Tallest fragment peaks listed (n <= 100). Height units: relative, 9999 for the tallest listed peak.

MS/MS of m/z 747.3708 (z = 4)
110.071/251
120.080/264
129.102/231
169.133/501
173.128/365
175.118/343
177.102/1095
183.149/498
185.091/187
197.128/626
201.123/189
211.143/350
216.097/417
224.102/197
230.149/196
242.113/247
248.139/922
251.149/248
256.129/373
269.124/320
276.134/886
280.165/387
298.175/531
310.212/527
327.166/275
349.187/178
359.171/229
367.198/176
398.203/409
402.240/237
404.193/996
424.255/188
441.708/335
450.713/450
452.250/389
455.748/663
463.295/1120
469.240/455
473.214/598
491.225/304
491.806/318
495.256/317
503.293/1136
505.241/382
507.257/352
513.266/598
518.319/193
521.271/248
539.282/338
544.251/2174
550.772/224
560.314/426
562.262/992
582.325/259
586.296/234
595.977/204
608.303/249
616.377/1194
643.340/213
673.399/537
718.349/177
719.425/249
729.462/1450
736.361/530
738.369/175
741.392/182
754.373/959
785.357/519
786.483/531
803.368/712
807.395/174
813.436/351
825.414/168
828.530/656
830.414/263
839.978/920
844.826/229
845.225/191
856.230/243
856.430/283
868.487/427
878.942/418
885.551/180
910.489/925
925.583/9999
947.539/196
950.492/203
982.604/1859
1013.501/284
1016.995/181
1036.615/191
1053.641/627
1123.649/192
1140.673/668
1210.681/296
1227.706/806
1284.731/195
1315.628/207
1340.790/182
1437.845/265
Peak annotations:
m/z 175.118: y1 +R
m/z 813.436: y8
m/z 910.489: y9 +P
m/z 455.748: y9(2+)
m/z 185.091: b2 +(ac)-AA
m/z 256.129: b3 +A
m/z 327.166: b4 +A
m/z 398.203: b5 +A
m/z 469.240: b6 +A
m/z 582.325: b7 +L
Peptide matches:
1. (ac)-AAAAAALSGAGTPPAGGGAGGGGAGGGGSPPGGWAVAR, 0.40

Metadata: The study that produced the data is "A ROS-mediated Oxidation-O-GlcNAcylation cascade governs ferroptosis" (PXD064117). organism=Homo sapiens. The sample was digested using trypsin. These are HCD spectra acquired on Orbitrap Fusion Lumos.